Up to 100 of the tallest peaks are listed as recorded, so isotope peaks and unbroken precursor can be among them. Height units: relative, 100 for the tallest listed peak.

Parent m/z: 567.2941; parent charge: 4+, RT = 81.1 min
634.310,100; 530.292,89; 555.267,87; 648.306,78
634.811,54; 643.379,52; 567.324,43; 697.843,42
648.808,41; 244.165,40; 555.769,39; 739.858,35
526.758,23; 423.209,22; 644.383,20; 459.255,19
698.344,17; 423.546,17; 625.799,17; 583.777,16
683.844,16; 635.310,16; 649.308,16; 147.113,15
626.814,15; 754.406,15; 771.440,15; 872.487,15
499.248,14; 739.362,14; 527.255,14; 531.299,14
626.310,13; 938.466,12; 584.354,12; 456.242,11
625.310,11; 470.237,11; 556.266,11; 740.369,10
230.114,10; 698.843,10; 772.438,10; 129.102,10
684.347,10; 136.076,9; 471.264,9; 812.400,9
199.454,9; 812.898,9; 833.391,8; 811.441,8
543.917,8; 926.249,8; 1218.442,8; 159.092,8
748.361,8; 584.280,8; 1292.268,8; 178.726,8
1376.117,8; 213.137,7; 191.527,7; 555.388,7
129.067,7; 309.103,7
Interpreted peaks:
ion	m/z
y1	147.113
y2	244.165
y4	459.255
y5	530.292
y6	643.379
y7	771.440
y8	872.487
b4	471.264
b5	584.354
b8	938.466
b9²⁺	526.758
b10²⁺	555.267
b11²⁺	648.306
b12²⁺	697.843
b13²⁺	748.361
b13³⁺	499.248
b14²⁺	812.400
y7-NH3	754.406
y15-NH3²⁺	833.391
b13-H2O²⁺	739.362
b13-NH3²⁺	739.858
a1	129.102
int(TQ)	230.114
immonium W	159.092
b9²⁺+i	527.255
y5+i	531.299
b10²⁺+i	555.769
b10²⁺+2i	556.266
y6+i	644.383
b11²⁺+i	648.808
b11²⁺+2i	649.308
b12²⁺+i	698.344
b12²⁺+2i	698.843
y7+i	772.438
b14²⁺+i	812.898
Hits:
  (+43.01)-LRGTLC(+57.02)GHNGWVTQIATNPK [60%]

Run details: Derived from Trichoplusia ni. Sample details: strain: High Five cells; material: purified recombinant human UBR4/KCMF1/CALM1 complex with copurified insect proteins; extract: HisTrap affinity and size-exclusion purification. Protease: trypsin. Instrument and fragmentation method: Orbitrap Exploris 480, HCD.